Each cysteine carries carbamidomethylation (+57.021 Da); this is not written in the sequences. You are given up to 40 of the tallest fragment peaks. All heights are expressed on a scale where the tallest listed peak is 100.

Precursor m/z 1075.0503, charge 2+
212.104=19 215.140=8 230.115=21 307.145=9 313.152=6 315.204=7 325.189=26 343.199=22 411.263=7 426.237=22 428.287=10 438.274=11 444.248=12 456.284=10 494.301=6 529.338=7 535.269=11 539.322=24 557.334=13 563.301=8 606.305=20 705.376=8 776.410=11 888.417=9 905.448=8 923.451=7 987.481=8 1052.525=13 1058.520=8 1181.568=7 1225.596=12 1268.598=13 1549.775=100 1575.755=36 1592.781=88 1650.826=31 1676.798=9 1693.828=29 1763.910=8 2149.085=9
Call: GATLLTPNLSEFEAVAGK(+43.01)CK, highly likely
Formula: C93H153N25O31S; Calculated mass: 2148.0885 Da; Explained intensity: 68%; Cleavages seen: 13 of 19; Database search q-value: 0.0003; Precursor neutral mass: 2148.086 Da; Order not shown by the fragments: G1-T3, P7-L9, G17-K18, C19-K20
Labelled peaks:
- y2, 307.145
- y4, 535.269
- y5, 606.305
- y6, 705.376
- y7, 776.410
- y8, 905.448
- y9, 1052.525
- y10, 1181.568
- y11, 1268.598
- y14, 1592.781
- y15, 1693.828
- b3, 230.115
- b4, 343.199
- b5, 456.284
- b6, 557.334
- y14-NH3, 1575.755
- y15-NH3, 1676.798
- b3-H2O, 212.104
- b4-H2O, 325.189
- b5-H2O, 438.274
- b6-H2O, 539.322
- a4, 315.204
- a5, 428.287
- a6, 529.338
- internal TL, 215.140
- internal TPN, 313.152
- internal LTPN, 426.237

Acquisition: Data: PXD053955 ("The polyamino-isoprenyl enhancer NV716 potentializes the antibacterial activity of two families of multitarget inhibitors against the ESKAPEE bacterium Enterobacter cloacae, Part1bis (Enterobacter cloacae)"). Sampled organism(s): Enterobacter cloacae. Recorded for this sample: strain: ATCC 23355; material: cell lysate; extract: streptavidin enrichment of click-labelled proteins. Protease: trypsin. Source instrument: Q Exactive Plus. These are deconvoluted peaks, so an ion of higher charge, the precursor included, can appear at its 1+ m/z.